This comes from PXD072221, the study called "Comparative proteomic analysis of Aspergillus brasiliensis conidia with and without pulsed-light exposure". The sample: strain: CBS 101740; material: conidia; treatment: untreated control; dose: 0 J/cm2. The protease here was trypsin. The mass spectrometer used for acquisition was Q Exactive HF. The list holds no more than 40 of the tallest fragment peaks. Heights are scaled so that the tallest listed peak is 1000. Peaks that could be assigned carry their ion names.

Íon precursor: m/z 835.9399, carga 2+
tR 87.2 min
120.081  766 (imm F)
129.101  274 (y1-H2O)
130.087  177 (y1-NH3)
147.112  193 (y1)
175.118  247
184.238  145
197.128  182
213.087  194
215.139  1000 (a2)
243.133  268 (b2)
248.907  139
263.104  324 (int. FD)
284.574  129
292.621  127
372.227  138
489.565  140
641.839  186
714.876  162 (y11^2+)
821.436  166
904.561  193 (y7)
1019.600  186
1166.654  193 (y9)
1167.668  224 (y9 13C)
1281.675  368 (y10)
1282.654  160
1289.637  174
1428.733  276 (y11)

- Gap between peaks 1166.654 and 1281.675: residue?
  With a residue mass of 115.027, aspartate (D) matches the gap of 115.021.

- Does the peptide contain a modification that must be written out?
  No modifications to list.

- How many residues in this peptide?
  Length: 13 residues.

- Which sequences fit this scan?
  EIFDFDLIRDFLK - very strong, 99%